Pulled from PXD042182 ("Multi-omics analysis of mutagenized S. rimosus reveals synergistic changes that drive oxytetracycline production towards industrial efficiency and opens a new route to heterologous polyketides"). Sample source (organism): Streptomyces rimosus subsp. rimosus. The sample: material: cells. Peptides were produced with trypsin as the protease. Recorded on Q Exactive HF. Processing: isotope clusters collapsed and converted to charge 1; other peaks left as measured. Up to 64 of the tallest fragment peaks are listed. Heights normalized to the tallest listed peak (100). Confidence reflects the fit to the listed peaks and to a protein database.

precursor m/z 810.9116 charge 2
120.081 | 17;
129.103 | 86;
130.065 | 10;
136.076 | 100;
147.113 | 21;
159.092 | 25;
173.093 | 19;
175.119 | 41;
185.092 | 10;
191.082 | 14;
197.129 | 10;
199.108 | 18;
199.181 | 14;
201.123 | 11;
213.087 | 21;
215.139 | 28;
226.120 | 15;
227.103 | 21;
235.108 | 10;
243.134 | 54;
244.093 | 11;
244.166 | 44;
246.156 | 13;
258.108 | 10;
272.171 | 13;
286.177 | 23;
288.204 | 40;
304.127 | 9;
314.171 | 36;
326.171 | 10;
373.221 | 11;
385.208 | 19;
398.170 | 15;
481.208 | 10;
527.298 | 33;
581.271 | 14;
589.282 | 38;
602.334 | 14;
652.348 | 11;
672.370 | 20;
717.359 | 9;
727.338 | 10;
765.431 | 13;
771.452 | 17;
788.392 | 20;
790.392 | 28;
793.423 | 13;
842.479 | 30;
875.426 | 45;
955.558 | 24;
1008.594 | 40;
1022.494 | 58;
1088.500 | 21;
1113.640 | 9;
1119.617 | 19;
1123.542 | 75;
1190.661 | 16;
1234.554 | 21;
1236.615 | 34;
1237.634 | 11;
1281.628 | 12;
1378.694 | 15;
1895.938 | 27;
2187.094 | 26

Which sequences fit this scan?
LEAALTFSADENLAR
Probability correct: 99%

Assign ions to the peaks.
immonium F 120.081 | y1 175.119 | a2 215.139 | b2 243.134 | y2 246.156 | a3 286.177 | b3 314.171 | b4 385.208 | y5 602.334 | y6 717.359 | y7 788.392 | y8 875.426 | y9 1022.494 | y10 1123.542 | y11 1236.615 | y13 1378.694

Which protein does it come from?
General stress protein 69 (yhdN7, A0ABY3Z3K4), residues 163 to 177.

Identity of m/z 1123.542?
m/z 1123.542, ion y10, the last 10 residues (TFSADENLAR), charge 1+.

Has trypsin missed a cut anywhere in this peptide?
There are none.